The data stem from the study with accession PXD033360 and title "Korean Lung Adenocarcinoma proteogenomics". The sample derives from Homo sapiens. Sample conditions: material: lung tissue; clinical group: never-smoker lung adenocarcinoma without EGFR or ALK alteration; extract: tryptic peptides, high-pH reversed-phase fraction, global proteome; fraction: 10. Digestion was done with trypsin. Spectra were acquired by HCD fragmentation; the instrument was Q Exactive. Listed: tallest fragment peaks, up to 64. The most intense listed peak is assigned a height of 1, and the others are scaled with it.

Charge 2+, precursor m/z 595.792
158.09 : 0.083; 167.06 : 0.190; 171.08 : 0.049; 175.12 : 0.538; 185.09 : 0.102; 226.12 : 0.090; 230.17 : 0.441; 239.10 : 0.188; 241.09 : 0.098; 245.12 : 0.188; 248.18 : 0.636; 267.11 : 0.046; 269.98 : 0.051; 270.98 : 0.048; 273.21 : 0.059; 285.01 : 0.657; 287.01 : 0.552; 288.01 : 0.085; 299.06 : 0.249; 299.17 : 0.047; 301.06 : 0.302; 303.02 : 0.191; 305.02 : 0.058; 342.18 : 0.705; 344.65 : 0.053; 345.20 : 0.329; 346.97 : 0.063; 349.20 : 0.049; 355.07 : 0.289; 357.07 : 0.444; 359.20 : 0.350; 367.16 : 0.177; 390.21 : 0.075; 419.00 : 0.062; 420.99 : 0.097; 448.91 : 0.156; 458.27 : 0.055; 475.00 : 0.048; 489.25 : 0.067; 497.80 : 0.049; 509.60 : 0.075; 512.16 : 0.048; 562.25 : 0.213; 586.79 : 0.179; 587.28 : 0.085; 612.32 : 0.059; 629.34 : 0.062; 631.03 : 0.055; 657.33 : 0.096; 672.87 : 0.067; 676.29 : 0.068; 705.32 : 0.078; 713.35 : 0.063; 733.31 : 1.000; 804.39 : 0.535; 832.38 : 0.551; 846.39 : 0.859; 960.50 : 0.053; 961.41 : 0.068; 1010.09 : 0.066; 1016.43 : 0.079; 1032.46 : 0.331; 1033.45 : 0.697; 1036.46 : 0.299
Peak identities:
158.09 → y1-NH3
175.12 → y1
230.17 → tag ion
245.12 → y2-NH3
342.18 → y3-NH3
345.20 → b1
359.20 → y3
458.27 → y4
562.25 → b3
586.79 → p-H2O++
587.28 → p-NH3++
612.32 → y6-NH3
629.34 → y6
676.29 → b4
705.32 → a5
733.31 → b5
804.39 → a6
832.38 → b6
846.39 → y8
Possible peptides: {"[TMT6plex]-DGC[Carbamidomethyl]NGVPSR": "firm, 99%"}
Molecular formula: C44[13C]4H80N15[15N]O17S
Calculated mass: 1189.5713 Da
Intensity explained: 47%
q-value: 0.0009
Protein: Zinc finger and BTB domain-containing protein 7A (ZBTB7A, O95365)